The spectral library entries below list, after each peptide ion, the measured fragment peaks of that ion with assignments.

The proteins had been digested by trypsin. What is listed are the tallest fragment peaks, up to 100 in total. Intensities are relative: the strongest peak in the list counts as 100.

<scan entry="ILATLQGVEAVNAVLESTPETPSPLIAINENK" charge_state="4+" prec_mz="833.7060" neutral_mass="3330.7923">
<productMz>120.081 129.099 136.076 143.111 147.113 157.106 158.087 183.149 185.112 199.145 203.104 227.130 243.132 244.107 261.156 268.152 285.156 298.204 300.143 310.142 312.155 324.228 328.151 357.175 381.244 390.198 399.261 429.197 429.273 480.242 485.246 487.213 494.284 504.242 508.311 511.278 512.291 517.300 570.287 579.354 617.326 622.391 631.411 683.414 688.363 697.411 699.345 722.361 740.380 769.386 778.489 795.476 796.496 801.447 816.439 826.434 851.455 865.465 868.464 882.470 906.502 914.533 925.515 925.536 935.514 964.520 978.556 982.531 994.560 996.576 1011.586 1053.584 1054.555 1077.634 1080.605 1095.639 1095.644 1098.616 1098.623 1144.525 1152.605 1167.616 1177.655 1195.669 1209.684 1209.690 1262.686 1262.714 1280.721 1296.720 1361.730 1379.780 1379.808 1383.764 1425.766 1492.878 1504.796 1504.820 1522.812 1623.871</productMz>
<RelativeIntensity>7 10 6 3 4 9 3 11 15 31 4 44 11 5 10 6 11 7 6 11 5 4 36 3 6 3 10 4 5 5 6 4 11 22 5 7 13 3 4 5 24 5 13 3 56 8 3 7 6 6 6 4 13 41 3 3 3 4 5 6 6 12 6 18 4 4 8 9 5 46 84 6 12 6 3 18 18 14 3 5 4 6 6 100 6 16 5 8 95 29 3 6 11 4 3 3 21 4 59 12</RelativeIntensity>
<ion>"" "" "" "" "y1" "" "" "" "" "" "" "" "internal-LE" "" "y2" "" "internal-QGV" "" "" "internal-TPE-H2O" "" "internal-PLI" "internal-TPE" "internal-INE" "" "y3" "b4" "internal-TPET" "" "" "" "y4-NH3" "" "y4" "internal-PSPLI" "" "" "" "" "internal-PSPLIA" "y5" "b6-H2O" "" "" "y6" "" "" "" "" "" "b8-H2O" "" "b8" "y7" "" "" "" "" "" "" "" "y8" "" "b9" "" "" "b10-H2O" "" "y9-NH3" "b10" "y9" "" "" "b11-H2O" "y10-H2O" "b11" "" "y10" "" "" "" "" "y11-H2O" "y11" "b12" "" "" "b13-H2O" "b13" "y12" "" "b14" "" "" "y13" "b15" "y14-H2O" "" "y14" "y15"</ion>
</scan>
Conf.: 0.99

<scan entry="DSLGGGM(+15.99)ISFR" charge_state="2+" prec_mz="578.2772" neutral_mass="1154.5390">
<productMz>101.071 110.071 115.050 120.081 129.102 132.077 143.118 147.113 157.118 169.134 171.103 173.129 175.086 183.113 185.095 199.181 201.124 203.066 226.082 228.134 239.115 243.108 253.094 256.130 259.122 270.146 280.131 286.140 288.154 294.182 298.139 305.158 322.187 324.130 354.144 356.197 390.177 405.214 409.221 422.239 425.177 496.217 522.303 536.282 538.258 609.297 649.367 662.361 678.323 696.331 719.382 726.361 761.381 776.404 783.382 819.474 840.402 889.495 934.497 951.424 953.488 969.426 1082.514</productMz>
<RelativeIntensity>3 9 3 5 16 2 7 9 7 2 7 7 19 2 8 3 3 16 3 3 4 10 5 3 5 5 2 3 2 13 12 2 4 2 5 5 5 8 14 7 8 6 8 37 8 10 38 8 8 7 26 8 4 100 23 11 94 9 5 7 4 20 4</RelativeIntensity>
<ion>"" "" "" "imm(F)" "" "" "" "" "" "" "" "" "" "" "" "" "" "b2" "" "internal-LGG" "" "" "" "" "" "" "" "" "a3" "" "b3-H2O" "y2-NH3" "y2" "" "" "" "" "" "y3" "" "" "" "y4" "" "" "" "" "y6-CH4SO" "" "" "y7-CH4SO" "y6" "" "y8-CH4SO" "y7" "" "y8" "y9-CH4SO" "" "" "y9" "" ""</ion>
</scan>
Conf.: 0.99